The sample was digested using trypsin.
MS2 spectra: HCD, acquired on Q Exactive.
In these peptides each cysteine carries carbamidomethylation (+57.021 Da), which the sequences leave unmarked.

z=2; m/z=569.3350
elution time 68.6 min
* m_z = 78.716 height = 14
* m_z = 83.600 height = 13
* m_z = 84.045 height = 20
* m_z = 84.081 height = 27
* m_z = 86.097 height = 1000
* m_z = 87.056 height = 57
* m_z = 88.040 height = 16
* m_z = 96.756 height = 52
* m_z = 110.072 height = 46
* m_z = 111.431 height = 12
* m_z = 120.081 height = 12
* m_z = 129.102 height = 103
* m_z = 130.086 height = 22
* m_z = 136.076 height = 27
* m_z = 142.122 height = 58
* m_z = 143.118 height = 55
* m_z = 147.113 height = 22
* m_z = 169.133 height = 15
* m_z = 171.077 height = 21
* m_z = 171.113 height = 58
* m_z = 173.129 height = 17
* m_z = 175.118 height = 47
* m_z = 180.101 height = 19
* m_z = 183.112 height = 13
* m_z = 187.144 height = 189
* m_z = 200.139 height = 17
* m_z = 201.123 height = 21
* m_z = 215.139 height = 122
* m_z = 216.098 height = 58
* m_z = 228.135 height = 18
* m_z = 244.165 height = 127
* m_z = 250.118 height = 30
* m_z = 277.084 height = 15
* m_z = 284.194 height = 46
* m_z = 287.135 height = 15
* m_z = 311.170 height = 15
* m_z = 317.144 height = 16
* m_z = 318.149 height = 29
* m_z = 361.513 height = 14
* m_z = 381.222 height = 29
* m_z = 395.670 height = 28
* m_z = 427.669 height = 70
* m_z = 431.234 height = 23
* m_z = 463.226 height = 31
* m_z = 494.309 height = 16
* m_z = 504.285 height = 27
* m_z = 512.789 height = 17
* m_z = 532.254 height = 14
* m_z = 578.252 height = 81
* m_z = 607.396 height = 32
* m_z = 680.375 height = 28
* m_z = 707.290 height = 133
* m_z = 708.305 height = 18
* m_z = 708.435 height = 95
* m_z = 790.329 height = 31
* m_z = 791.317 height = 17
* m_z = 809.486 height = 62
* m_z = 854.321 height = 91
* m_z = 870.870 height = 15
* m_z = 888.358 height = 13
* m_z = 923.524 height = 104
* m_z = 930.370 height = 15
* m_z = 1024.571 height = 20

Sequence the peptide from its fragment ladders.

With a charge of 2+, the precursor at m/z 569.3350 amounts to 1136.655 Da as a neutral molecule.

y fragments, read from the C-terminus, starting with one water and one proton (19.018):
y1 147.113: +128.095 = K
y2 244.165: +97.052 = P
y3 381.222: +137.057 = H
y4 494.309: +113.087 = L/I
y5 607.396: +113.087 = L/I
y6 708.435: +101.039 = T
y7 809.486: +101.051 = T
y8 923.524: +114.038 = N
y9 1024.571: +101.047 = T
Gap from the last y ion to MH+: 113.09 = L/I

ITNTTILHPK, calculated mass 1136.655 Da, is the peptide that was matched. Note that the steps do not separate L from I.

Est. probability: 0.99
Assigned peaks: 147.113 y1+, 244.165 y2+, 381.222 y3+, 494.309 y4+, 607.396 y5+, 708.435 y6+, 809.486 y7+, 923.524 y8+, 1024.571 y9+, 512.789 y9++, 215.139 b2+, 129.102 y1-H2O+, 130.086 y1-NH3+, 504.285 y9-NH3++, 311.170 b3-H2O+, 187.144 a2+, 216.098 internal-TN, 317.144 internal-TNT, 84.081 K-NH3 immonium, 86.097 L/I immonium, 87.056 N immonium, 110.072 H immonium
Probable second peptide in the scan: LGIM[Oxidation]EDSSNR, 2+, precursor 569.26. Ions: 171.113 b2+, 175.118 y1+, 284.194 b3+, 431.234 b4+, 463.226 y4+, 578.252 y5+, 707.290 y6+